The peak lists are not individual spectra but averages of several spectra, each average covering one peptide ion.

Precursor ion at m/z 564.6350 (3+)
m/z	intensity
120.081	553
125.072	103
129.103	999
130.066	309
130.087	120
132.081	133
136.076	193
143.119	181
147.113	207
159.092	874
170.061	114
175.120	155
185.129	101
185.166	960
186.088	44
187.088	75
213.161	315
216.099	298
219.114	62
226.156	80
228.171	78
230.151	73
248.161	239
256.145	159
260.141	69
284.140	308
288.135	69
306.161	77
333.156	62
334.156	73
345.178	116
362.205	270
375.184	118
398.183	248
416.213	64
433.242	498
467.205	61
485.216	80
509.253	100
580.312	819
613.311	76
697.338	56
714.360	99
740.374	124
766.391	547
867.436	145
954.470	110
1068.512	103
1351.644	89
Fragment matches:
129.103 → y1-H2O
185.166 → a2
159.092 → imm W
580.312 → y5
120.081 → imm F
766.391 → y6
433.242 → y4
213.161 → b2
284.140 → int(PW)
216.099 → int(NT)
362.205 → y3
398.183 → int(PWN)
248.161 → y2
147.113 → y1
256.145 → int(PW-CO)
867.436 → y7
740.374 → y12++
130.087 → y1-NH3
375.184 → y6-NH3++
345.178 → y3-NH3
954.470 → y8
1068.512 → y9
714.360 → b12-NH3++
1351.644 → y11
226.156 → int(KP)
485.216 → int(PWNS)
228.171 → int(VK)
306.161 → int(WF-CO)
230.151 → y2-H2O
334.156 → int(WF)
288.135 → int(TW)
260.141 → int(TW-CO)
416.213 → y4-NH3
333.156 → int(FAN)
219.114 → int(FA)
186.088 → int(AN)
Best match: IVKPWNSTWFANTK
Confidence: 0.99
Lower-ranked matches: none
Modifications: none
Chemical formula: C81H118N20O20
Monoisotopic mass: 1690.8831 Da
Matched intensity: 85%
Source protein: Small ribosomal subunit protein uS3 (rpsC, P0A7V3)
Protein positions: 14-27
Residues the ladder does not order: I1-V2, P4-W5

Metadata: Organism of origin: Escherichia coli. The experiment used HCD for fragmentation.